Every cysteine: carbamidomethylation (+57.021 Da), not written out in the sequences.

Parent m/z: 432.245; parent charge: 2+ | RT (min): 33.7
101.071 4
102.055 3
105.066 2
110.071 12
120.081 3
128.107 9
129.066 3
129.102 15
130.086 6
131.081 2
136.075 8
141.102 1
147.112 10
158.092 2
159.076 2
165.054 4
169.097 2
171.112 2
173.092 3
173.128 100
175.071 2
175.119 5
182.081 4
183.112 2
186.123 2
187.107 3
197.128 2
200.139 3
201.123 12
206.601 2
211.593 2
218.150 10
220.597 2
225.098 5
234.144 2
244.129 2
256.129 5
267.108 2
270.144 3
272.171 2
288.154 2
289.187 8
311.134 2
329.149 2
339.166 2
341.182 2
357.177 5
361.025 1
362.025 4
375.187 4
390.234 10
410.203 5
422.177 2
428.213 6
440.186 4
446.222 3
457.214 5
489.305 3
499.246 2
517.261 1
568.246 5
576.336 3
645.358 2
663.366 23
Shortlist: {"SISSVTAAK": "near certain, 99%"}
Mods: none
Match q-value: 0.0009
Neutral mass: 862.475 Da
Fragment ions:
129.102,y1-18
130.086,y1-17
147.112,y1
173.092,int(TA)
173.128,a2
175.071,int(SS)
183.112,b2-18
187.107,y4-17^2+
200.139,y2-18
201.123,b2
218.150,y2
244.129,int(TAA)
270.144,b3-18
288.154,b3
289.187,y3
357.177,b4-18
375.187,b4
390.234,y4
489.305,y5
576.336,y6
645.358,y7-18
663.366,y7

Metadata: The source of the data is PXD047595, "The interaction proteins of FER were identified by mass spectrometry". Sampled organism(s): Arabidopsis thaliana. The digestion used trypsin. Tandem mass spectra were obtained on Q Exactive Plus by means of HCD fragmentation.